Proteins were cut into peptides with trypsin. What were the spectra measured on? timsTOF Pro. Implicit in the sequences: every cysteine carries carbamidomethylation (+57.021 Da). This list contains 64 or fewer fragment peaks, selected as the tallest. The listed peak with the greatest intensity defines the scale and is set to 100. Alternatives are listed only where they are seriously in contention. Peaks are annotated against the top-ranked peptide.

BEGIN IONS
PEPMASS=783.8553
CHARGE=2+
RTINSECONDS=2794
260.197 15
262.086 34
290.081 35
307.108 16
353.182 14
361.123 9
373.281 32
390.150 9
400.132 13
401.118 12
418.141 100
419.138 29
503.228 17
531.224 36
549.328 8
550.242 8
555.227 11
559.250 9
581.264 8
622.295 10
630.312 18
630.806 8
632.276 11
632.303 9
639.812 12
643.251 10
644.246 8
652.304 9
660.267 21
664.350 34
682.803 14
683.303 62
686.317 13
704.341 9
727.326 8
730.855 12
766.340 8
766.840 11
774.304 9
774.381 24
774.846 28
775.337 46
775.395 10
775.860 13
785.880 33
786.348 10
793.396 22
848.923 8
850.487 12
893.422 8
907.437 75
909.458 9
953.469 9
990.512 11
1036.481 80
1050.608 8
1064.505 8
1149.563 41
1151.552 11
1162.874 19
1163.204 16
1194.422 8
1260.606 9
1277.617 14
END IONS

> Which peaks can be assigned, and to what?
260.197,y2
373.281,y3
664.350,y5
793.396,y6
907.437,y7
1036.481,y8
1149.563,y9
1277.617,y10
290.081,b2
418.141,b3
531.224,b4
660.267,b5
774.304,b6
1194.422,b9
1260.606,y10-NH3
630.312,y10-H2O²⁺
630.806,y10-NH3²⁺
400.132,b3-H2O
262.086,a2
503.228,a4
632.276,a5
774.846,precursor-H2O²⁺
775.337,precursor-NH3²⁺

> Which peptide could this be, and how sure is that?
CEQLENECMLLK
Match confidence: 0.99

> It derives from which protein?
Nucleoprotein TPR (XAT740_LOCUS21007, A0A814SYC3, Adineta ricciae), residues 439 to 450; number of other genes with the same peptide: 2.